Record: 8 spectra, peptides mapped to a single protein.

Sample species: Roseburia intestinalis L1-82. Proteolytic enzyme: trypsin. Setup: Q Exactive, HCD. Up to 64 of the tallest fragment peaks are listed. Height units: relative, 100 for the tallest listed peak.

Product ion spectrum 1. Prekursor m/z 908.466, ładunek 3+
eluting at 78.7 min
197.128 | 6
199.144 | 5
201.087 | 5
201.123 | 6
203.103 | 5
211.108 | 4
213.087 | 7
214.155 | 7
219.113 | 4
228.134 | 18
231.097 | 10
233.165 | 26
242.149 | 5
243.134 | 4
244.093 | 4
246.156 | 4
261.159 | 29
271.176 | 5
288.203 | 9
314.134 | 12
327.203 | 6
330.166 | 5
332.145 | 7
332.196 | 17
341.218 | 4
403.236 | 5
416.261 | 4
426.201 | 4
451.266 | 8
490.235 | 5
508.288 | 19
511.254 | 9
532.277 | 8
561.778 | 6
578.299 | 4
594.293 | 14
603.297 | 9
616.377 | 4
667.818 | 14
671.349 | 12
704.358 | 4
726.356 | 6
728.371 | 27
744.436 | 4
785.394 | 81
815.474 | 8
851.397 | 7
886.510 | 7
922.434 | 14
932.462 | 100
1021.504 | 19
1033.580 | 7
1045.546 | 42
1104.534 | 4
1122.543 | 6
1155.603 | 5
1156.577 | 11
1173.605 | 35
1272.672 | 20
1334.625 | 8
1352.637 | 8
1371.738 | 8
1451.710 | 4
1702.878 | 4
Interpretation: LFAAETAM[Oxidation]AVTTEVVQLFGGYGYIR (confident)
Peak annotations:
288.203: y(2)
451.266: y(3)
508.288: y(4)
671.349: y(5)
728.371: y(6)
785.394: y(7)
932.462: y(8)
1045.546: y(9)
1173.605: y(10)
1272.672: y(11)
1371.738: y(12)
1702.878: y(15)
261.159: b(2)
332.196: b(3)
403.236: b(4)
532.277: b(5)
704.358: b(7)
851.397: b(8)
922.434: b(9)
1021.504: b(10)
1122.543: b(11)
1352.637: b(13)
1451.710: b(14)
271.176: y(2)-NH3
1156.577: y(10)-NH3
1104.534: b(11)-H2O
1334.625: b(13)-H2O
233.165: a(2)
199.144: internal VV
201.087: internal AE
201.123: internal VT
203.103: internal TT
213.087: internal ET-H2O
214.155: internal QL-CO
219.113: internal FA
228.134: internal VQ
231.097: internal ET
242.149: internal QL
314.134: internal TTE-H2O
327.203: internal VVQ
330.166: internal TEV
332.145: internal TTE
341.218: internal VQL

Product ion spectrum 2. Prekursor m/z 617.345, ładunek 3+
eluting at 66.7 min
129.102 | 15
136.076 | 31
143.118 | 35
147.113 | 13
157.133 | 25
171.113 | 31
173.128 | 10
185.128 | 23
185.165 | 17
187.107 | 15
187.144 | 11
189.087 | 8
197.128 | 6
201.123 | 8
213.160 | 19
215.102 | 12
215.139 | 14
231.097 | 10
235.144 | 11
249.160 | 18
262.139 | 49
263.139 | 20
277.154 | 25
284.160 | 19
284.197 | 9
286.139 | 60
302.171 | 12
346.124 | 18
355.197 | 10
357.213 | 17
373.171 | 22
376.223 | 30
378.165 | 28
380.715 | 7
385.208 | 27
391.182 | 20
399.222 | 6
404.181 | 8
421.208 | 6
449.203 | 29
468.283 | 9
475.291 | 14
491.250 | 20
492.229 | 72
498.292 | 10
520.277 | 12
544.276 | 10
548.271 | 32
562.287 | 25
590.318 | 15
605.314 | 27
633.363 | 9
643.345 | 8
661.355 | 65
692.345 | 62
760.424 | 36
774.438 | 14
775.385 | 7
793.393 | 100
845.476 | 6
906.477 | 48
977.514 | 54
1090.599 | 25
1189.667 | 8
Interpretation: VADVYIVIAITSITEDK (confident)
Peak annotations:
147.113: y(1)
262.139: y(2)
391.182: y(3)
492.229: y(4)
605.314: y(5)
692.345: y(6)
793.393: y(7)
906.477: y(8)
977.514: y(9)
1090.599: y(10)
1189.667: y(11)
171.113: b(2)
286.139: b(3)
385.208: b(4)
548.271: b(5)
661.355: b(6)
760.424: b(7)
129.102: y(1)-H2O
373.171: y(3)-H2O
775.385: y(7)-H2O
774.438: y(14)-NH3²⁺
643.345: b(6)-H2O
143.118: a(2)
357.213: a(4)
520.277: a(5)
633.363: a(6)
157.133: internal IA-CO
173.128: internal SI-CO
185.128: internal IA
185.165: internal IV-CO
187.107: internal DV-CO
187.144: internal IT-CO
189.087: internal TS
197.128: internal IT-H2O
201.123: internal SI
213.160: internal IV
215.102: internal DV
215.139: internal IT
231.097: internal TE
235.144: internal VY-CO
249.160: internal YI-CO
263.139: internal VY
277.154: internal YI
284.160: internal ITS-H2O
284.197: internal VIA
302.171: internal ITS
346.124: internal TED
376.223: internal VYI
378.165: internal DVY
449.203: internal ADVY
475.291: internal VYIV
491.250: internal DVYI
136.076: imm. Y

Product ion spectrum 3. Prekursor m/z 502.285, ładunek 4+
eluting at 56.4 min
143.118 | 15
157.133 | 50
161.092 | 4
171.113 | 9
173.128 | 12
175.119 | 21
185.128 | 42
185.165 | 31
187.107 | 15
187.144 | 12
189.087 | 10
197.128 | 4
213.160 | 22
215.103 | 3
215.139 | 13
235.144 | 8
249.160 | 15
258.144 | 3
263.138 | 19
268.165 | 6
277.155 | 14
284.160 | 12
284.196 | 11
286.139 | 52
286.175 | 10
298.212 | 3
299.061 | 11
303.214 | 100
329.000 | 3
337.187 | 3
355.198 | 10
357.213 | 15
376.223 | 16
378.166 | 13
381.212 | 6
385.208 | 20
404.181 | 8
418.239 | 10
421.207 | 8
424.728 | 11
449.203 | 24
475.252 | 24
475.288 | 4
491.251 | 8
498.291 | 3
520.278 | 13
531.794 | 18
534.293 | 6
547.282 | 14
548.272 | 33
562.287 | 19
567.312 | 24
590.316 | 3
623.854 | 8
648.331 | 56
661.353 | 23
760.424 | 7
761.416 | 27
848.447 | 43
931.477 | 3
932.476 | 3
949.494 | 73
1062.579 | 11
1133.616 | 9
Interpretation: VADVYIVIAITSITEDKR (confident)
Peak annotations:
175.119: y(1)
303.214: y(2)
418.239: y(3)
547.282: y(4)
648.331: y(5)
761.416: y(6)
381.212: y(6)²⁺
848.447: y(7)
424.728: y(7)²⁺
949.494: y(8)
475.252: y(8)²⁺
1062.579: y(9)
531.794: y(9)²⁺
1133.616: y(10)
567.312: y(10)²⁺
623.854: y(11)²⁺
171.113: b(2)
286.139: b(3)
385.208: b(4)
548.272: b(5)
661.353: b(6)
760.424: b(7)
931.477: y(8)-H2O
932.476: y(8)-NH3
143.118: a(2)
258.144: a(3)
357.213: a(4)
520.278: a(5)
157.133: internal IA-CO
161.092: internal TS-CO
185.128: internal IA
185.165: internal IV-CO
187.107: internal DV-CO
187.144: internal IT-CO
189.087: internal TS
197.128: internal IT-H2O
213.160: internal IV
215.103: internal DV
215.139: internal IT
235.144: internal VY-CO
249.160: internal YI-CO
263.138: internal VY
268.165: internal AIT-H2O
277.155: internal YI
284.196: internal VIA
286.175: internal AIT
298.212: internal IAI
376.223: internal VYI
378.166: internal DVY
449.203: internal ADVY
475.288: internal VYIV
491.251: internal DVYI

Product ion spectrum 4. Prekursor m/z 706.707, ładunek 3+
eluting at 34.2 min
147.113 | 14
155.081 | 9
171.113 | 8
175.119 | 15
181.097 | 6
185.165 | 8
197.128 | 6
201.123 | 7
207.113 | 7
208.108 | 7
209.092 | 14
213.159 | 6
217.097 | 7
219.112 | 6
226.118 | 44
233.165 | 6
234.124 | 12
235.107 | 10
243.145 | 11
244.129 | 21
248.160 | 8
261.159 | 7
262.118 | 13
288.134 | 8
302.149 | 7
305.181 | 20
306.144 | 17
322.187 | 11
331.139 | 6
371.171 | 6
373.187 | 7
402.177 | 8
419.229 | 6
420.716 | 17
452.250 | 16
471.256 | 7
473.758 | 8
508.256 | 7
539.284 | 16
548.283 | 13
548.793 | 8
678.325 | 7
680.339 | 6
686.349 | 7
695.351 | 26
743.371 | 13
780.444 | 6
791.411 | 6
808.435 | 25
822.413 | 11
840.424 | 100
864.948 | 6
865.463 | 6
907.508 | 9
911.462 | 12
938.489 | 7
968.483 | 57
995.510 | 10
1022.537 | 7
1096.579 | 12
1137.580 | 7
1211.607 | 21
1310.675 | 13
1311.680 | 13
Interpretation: KNFSAFIVDKGAPGFSFGTK (confident)
Peak annotations:
147.113: y(1)
248.160: y(2)
305.181: y(3)
452.250: y(4)
539.284: y(5)
686.349: y(6)
743.371: y(7)
840.424: y(8)
420.716: y(8)²⁺
911.462: y(9)
968.483: y(10)
1096.579: y(11)
548.793: y(11)²⁺
1211.607: y(12)
1310.675: y(13)
864.948: y(17)²⁺
938.489: y(18)²⁺
995.510: y(19)²⁺
243.145: b(2)
548.283: b(5)
695.351: b(6)
808.435: b(7)
907.508: b(8)
1022.537: b(9)
822.413: y(8)-H2O
226.118: b(2)-NH3
373.187: b(3)-NH3
678.325: b(6)-NH3
791.411: b(7)-NH3
780.444: a(7)
155.081: internal PG
185.165: internal IV-CO
207.113: internal FS-CO
213.159: internal IV
217.097: internal FS-H2O
219.112: internal AF
233.165: internal FI-CO
234.124: internal NF-CO
235.107: internal FS
244.129: internal DK
261.159: internal FI
262.118: internal NF
288.134: internal FSA-H2O
302.149: internal PGF
306.144: internal FSA
419.229: internal SAFI
1311.680: y(13) iso1

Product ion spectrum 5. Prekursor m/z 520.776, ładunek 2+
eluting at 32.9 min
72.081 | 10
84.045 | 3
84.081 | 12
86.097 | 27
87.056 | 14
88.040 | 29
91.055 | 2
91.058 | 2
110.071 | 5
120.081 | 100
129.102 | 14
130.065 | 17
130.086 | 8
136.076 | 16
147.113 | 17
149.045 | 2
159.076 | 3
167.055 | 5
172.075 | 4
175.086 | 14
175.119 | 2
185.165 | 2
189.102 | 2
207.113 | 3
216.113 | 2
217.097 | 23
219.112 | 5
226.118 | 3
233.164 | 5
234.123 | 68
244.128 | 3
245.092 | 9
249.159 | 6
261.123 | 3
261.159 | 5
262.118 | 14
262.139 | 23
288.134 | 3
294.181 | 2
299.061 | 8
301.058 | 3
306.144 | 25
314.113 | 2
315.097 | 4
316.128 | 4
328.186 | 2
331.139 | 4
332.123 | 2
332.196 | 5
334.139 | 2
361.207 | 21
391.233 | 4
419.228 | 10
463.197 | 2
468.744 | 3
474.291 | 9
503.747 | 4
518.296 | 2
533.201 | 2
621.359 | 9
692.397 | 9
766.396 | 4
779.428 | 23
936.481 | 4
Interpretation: NFSAFIVDK (confident)
Peak annotations:
147.113: y(1)
262.139: y(2)
361.207: y(3)
474.291: y(4)
621.359: y(5)
692.397: y(6)
779.428: y(7)
262.118: b(2)
129.102: y(1)-H2O
130.086: y(1)-NH3
244.128: y(2)-H2O
245.092: b(2)-NH3
331.139: b(3)-H2O
332.123: b(3)-NH3
87.056: a(1)
234.123: a(2)
159.076: internal SA
219.112: internal AF
233.164: internal FI-CO
261.159: internal FI
288.134: internal FSA-H2O
306.144: internal FSA
328.186: internal IVD
332.196: internal AFI
419.228: internal SAFI
72.081: imm. V
84.081: imm. K-NH3
86.097: imm. L/I
88.040: imm. D
120.081: imm. F

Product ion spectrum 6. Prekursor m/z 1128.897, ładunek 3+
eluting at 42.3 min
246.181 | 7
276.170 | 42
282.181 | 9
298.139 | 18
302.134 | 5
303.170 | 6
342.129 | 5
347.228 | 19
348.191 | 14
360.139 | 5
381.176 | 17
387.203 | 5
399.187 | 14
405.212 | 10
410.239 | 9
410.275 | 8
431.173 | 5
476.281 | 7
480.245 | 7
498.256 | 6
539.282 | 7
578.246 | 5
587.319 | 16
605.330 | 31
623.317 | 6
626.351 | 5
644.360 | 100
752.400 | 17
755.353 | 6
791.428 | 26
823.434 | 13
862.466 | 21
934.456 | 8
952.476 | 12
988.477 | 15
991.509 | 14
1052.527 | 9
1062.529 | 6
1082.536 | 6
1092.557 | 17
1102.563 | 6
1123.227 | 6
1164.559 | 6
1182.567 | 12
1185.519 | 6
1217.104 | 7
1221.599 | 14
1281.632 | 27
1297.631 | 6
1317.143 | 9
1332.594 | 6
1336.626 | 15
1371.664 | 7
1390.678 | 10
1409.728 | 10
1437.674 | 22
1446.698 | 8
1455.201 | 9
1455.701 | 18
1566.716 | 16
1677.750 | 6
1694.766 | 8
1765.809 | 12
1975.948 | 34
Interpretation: SLFKEFAETEVKPLAQETDETEAFPAETVK (confident)
Peak annotations:
246.181: y(2)
347.228: y(3)
644.360: y(6)
791.428: y(7)
862.466: y(8)
991.509: y(9)
1092.557: y(10)
1221.599: y(11)
1336.626: y(12)
1437.674: y(13)
1566.716: y(14)
1694.766: y(15)
1765.809: y(16)
1975.948: y(18)
988.477: y(18)²⁺
1052.527: y(19)²⁺
1217.104: y(22)²⁺
1317.143: y(24)²⁺
1390.678: y(25)²⁺
348.191: b(3)
476.281: b(4)
605.330: b(5)
303.170: b(5)²⁺
752.400: b(6)
823.434: b(7)
952.476: b(8)
1182.567: b(10)
1281.632: b(11)
1409.728: b(12)
1082.536: b(19)²⁺
1297.631: b(23)²⁺
1455.201: b(26)²⁺
626.351: y(6)-H2O
1677.750: y(15)-NH3
587.319: b(5)-H2O
1164.559: b(10)-H2O
1446.698: b(26)-NH3²⁺
1123.227: precursor-NH3³⁺
276.170: internal FK
282.181: internal PLA
298.139: internal PAE
302.134: internal AET
342.129: internal ETE-H2O
360.139: internal ETE
387.203: internal AFPA
399.187: internal PAET
405.212: internal FKE
410.239: internal PLAQ
410.275: internal KPLA
498.256: internal PAETV
539.282: internal PLAQE
1455.701: b(26)²⁺ iso1

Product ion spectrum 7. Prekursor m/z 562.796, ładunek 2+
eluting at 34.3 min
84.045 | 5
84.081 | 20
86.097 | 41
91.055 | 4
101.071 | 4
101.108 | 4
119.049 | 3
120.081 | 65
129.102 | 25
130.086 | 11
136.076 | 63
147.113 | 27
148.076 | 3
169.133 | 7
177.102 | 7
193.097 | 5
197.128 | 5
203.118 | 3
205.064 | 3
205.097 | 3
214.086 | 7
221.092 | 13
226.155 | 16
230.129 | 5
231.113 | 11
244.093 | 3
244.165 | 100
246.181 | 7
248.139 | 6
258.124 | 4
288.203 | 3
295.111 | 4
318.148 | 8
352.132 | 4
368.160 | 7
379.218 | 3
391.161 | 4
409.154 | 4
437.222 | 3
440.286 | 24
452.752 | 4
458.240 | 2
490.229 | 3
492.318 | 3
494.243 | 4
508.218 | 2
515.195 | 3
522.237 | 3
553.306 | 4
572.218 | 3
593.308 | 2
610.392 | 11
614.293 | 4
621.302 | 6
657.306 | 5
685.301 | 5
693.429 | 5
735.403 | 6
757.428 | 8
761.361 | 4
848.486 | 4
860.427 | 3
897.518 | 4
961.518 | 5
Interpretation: YGFM[Oxidation]GIPVPK (confident)
Peak annotations:
147.113: y(1)
244.165: y(2)
440.286: y(4)
610.392: y(6)
757.428: y(7)
379.218: y(7)²⁺
452.752: y(8)²⁺
961.518: y(9)
221.092: b(2)
368.160: b(3)
515.195: b(4)
572.218: b(5)
685.301: b(6)
129.102: y(1)-H2O
130.086: y(1)-NH3
226.155: y(2)-H2O
693.429: y(7)-CH4SO
897.518: y(9)-CH4SO
508.218: b(5)-CH4SO
621.302: b(6)-CH4SO
193.097: a(2)
657.306: a(6)
169.133: internal PV-CO
177.102: internal GF-CO
197.128: internal PV
205.064: internal M[Oxidation]G
205.097: internal GF
295.111: internal FM[Oxidation]
318.148: internal M[Oxidation]GI
352.132: internal GFM[Oxidation]
409.154: internal GFM[Oxidation]G
84.081: imm. K-NH3
86.097: imm. L/I
101.108: imm. K
120.081: imm. F
136.076: imm. Y

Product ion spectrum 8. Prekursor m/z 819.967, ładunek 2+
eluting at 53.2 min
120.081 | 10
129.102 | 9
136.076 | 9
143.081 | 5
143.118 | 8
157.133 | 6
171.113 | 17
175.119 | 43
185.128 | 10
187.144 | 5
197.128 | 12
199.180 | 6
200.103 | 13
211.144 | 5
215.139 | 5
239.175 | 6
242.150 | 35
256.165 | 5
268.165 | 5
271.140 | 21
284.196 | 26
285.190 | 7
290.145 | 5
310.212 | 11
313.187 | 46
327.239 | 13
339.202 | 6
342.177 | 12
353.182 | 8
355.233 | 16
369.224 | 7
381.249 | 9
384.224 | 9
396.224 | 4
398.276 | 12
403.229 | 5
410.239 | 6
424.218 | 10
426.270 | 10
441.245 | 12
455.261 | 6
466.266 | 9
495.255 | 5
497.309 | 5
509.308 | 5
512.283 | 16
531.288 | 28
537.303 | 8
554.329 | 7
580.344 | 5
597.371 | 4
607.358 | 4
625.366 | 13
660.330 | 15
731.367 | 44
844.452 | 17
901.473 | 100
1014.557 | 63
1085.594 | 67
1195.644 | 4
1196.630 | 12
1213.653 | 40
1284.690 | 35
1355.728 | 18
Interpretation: IGIAAQALGIAEGALDR (confident)
Peak annotations:
175.119: y(1)
290.145: y(2)
403.229: y(3)
531.288: y(5)
660.330: y(6)
731.367: y(7)
844.452: y(8)
901.473: y(9)
1014.557: y(10)
1085.594: y(11)
1213.653: y(12)
1284.690: y(13)
1355.728: y(14)
171.113: b(2)
284.196: b(3)
355.233: b(4)
426.270: b(5)
554.329: b(6)
625.366: b(7)
1195.644: y(12)-H2O
1196.630: y(12)-NH3
537.303: b(6)-NH3
607.358: b(7)-H2O
143.118: a(2)
327.239: a(4)
398.276: a(5)
597.371: a(7)
143.081: internal AA
157.133: internal IA-CO
185.128: internal IA
200.103: internal AQ
242.150: internal GIA
256.165: internal IAA
271.140: internal AAQ
313.187: internal QAL
342.177: internal AAQA
384.224: internal IAAQ

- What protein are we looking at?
  Acyl-CoA dehydrogenase, C-terminal domain protein (bcd, C7G575).

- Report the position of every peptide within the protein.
  SLFKEFAETEVKPLAQETDETEAFPAETVK (14-43), YGFMGIPVPK (48-57), VADVYIVIAITSITEDK (162-178), VADVYIVIAITSITEDKR (162-179), KNFSAFIVDKGAPGFSFGTK (184-203), NFSAFIVDK (185-193), IGIAAQALGIAEGALDR (249-265), LFAAETAMAVTTEVVQLFGGYGYIR (326-350).

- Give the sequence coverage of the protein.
  Coverage 31% (120/384 residues).